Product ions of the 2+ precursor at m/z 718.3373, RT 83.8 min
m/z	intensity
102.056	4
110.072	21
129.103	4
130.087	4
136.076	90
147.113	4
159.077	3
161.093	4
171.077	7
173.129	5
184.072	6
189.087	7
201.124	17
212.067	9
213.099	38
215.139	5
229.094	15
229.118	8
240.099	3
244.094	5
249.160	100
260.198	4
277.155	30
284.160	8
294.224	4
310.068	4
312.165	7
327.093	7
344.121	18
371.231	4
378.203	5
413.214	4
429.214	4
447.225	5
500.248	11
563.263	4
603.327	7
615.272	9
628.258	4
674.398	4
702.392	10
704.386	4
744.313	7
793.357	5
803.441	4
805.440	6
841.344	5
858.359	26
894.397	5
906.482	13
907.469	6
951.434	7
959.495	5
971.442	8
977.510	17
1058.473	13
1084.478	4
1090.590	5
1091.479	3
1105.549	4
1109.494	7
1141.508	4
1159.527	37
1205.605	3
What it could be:
1. YITSLNEDSTVHG: 99%
Modified residues: none
Theoretical neutral mass: 1434.6627 Da
Matched intensity: 67%
Bond coverage: 10 of 12
Protein match: C-1-tetrahydrofolate synthase, cytoplasmic (MTHFD1, P11586)
Position in protein: 84-96
Organism: Homo sapiens
Precursor neutral mass: 1434.660 Da
Fragment matches:
imm. E: 102.056
imm. H: 110.072
imm. Y: 136.076
internal-TS-CO: 161.093
internal-TS-H2O: 171.077
internal-SL-CO: 173.129
internal-TS: 189.087
internal-SL: 201.124
y2: 213.099
internal-IT: 215.139
internal-NE: 244.094
a2: 249.160
b2: 277.155
y3: 312.165
b3: 378.203
y4: 413.214
b4-H2O: 447.225
y5: 500.248
y6: 615.272
y7: 744.313
y8-NH3: 841.344
y8: 858.359
y9: 971.442
y10: 1058.473
y11-H2O: 1141.508
y11: 1159.527

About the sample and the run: Sample species: Homo sapiens. Sample conditions: material: cultured cells; method: SILAC triplex (light, medium, heavy), Q Exactive HCD DDA; mixed cell types: embryonic stem cells, embryonic stem cell-derived MSC, bone marrow-derived MSC; extract: chromatin-bound protein fraction; fraction: 1. Ions fragmented via HCD.